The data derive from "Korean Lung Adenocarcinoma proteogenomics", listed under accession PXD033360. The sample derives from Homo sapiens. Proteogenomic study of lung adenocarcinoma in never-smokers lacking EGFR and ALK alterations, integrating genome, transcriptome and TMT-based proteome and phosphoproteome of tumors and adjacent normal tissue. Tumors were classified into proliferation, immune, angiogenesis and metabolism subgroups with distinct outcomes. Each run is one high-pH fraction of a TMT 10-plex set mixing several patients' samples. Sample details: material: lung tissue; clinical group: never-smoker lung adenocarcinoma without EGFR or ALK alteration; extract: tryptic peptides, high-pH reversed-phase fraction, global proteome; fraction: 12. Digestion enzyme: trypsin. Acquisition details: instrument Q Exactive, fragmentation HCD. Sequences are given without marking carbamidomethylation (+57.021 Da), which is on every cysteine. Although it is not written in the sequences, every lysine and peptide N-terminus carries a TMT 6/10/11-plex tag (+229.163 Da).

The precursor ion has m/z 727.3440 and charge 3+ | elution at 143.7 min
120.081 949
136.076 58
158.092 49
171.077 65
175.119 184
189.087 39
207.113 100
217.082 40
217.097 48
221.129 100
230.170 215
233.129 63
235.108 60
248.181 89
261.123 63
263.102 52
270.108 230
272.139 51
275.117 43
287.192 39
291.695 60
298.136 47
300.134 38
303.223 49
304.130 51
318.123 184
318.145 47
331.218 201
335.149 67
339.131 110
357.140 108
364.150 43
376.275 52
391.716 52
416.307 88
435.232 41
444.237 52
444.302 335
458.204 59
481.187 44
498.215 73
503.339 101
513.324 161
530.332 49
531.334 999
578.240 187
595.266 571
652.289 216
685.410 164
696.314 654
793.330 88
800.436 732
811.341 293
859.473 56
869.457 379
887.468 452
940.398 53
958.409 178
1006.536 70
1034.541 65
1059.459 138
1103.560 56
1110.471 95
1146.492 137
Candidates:
- TLSPGDSFSTFDTPYCR (99%)
Modified residues: only the fixed ones
Chemical formula: C93[13C]4H143N22[15N]O32S
Theoretical neutral mass: 2179.0095 Da
Precursor error: +0.3 ppm
Matched intensity: 88%
Backbone bonds with an ion: 15 of 16
Protein match: Omega-amidase NIT2 (NIT2, Q9NQR4)
Location: 131-147
Organism: Homo sapiens
Precursor neutral mass: 2179.010 Da
Assignments: y1 +R = 175.119; y2 +C = 335.149; y3 +Y = 498.215; y4 +P = 595.266; y4(2+) = 298.136; y5 +T = 696.314; y6 +D = 811.341; y7 +F = 958.409; y8 +T = 1059.459; y9 +S = 1146.492; b1 +T = 331.218; b2 +L = 444.302; b3 +S = 531.334; b5 +PG = 685.410; b6 +D = 800.436; b7 +S = 887.468; b8 +F = 1034.541; y1-17 = 158.092; y2-17 = 318.123; y3-17 = 481.187; y4-17 = 578.240; y6-18 = 793.330; y7-18 = 940.398; b3-18 = 513.324; b7-18 = 869.457; b9-18 = 1103.560; a1 = 303.223; a2 = 416.307; a3 = 503.339; a7 = 859.473; a8 = 1006.536; internal-ST-18 = 171.077; internal-ST = 189.087; internal-SF-28 = 207.113; internal-DT = 217.082; internal-SF-18 = 217.097; internal-PY-28 = 233.129; internal-SF = 235.108; internal-PY = 261.123; internal-FD = 263.102; internal-PGD = 270.108; internal-SPGD = 357.140; internal-TFD = 364.150; Imm-F = 120.081; Imm-Y = 136.076; intact tag = 230.170